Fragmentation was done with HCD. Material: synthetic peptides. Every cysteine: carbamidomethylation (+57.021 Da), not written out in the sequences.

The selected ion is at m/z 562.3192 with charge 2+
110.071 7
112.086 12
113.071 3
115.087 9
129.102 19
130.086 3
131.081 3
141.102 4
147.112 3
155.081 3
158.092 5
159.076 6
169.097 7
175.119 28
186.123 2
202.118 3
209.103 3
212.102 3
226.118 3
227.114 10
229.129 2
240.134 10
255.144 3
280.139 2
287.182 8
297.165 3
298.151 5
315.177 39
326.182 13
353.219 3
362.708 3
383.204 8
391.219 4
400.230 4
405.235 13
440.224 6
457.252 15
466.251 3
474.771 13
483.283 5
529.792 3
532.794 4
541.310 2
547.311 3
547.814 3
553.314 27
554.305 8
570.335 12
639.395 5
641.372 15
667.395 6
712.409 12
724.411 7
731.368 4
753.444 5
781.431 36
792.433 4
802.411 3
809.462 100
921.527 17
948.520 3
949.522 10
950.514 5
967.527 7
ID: ASRPAALGGPAR
Match confidence: 99%
PTMs: none; Molecular formula: C47H82N18O14; Precursor error: -1.7 ppm; Matched intensity: 79%; Cleavages seen: 9 of 11; Order not fixed by the main ion series: A1-S2, P10-A11
Fragment matches: 175.119 y1, 400.230 y4, 457.252 y5, 570.335 y6, 641.372 y7, 712.409 y8, 809.462 y9, 405.235 y9 2+, 483.283 y10 2+, 159.076 b2, 315.177 b3, 554.305 b6, 724.411 b8, 362.708 b8 2+, 781.431 b9, 391.219 b9 2+, 949.522 b11, 158.092 y1-NH3, 229.129 y2-NH3, 326.182 y3-NH3, 383.204 y4-NH3, 440.224 y5-NH3, 792.433 y9-NH3, 474.771 y10-NH3 2+, 297.165 b3-H2O, 298.151 b3-NH3, 131.081 a2, 287.182 a3, 921.527 a11, 553.314 p-H2O 2+, 141.102 int. PA-CO, 155.081 int. GP, 169.097 int. PA, 212.102 int. GGP, 226.118 int. GPA, 240.134 int. PAA, 353.219 int. PAAL, 112.086 immonium R-NH3